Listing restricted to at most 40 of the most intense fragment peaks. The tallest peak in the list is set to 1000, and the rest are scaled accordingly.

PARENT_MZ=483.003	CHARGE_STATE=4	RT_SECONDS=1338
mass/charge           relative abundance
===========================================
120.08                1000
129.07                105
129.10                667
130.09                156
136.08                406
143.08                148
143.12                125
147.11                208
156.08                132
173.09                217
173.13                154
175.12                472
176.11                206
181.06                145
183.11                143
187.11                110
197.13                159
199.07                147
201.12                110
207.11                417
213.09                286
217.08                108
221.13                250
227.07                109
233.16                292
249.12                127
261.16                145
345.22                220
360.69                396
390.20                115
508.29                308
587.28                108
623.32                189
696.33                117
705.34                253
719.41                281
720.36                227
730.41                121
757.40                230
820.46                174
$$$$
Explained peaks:
- imm(Y), 136.08
- y1, 175.12
- y5, 696.33
- y12²⁺, 757.40
Shortlist: {"STQVSVRPLQHTQYER": "55%", "anything else": "45%"}

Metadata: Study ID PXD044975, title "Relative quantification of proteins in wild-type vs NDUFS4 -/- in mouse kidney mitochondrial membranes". The sample was sourced from Mus musculus. Sample details: material: kidney mitochondrial membranes; genotype: wild type; health: healthy; time: age 4-5 weeks. Proteins were digested with trypsin. The instrument was Q Exactive HF, and the fragmentation method was HCD.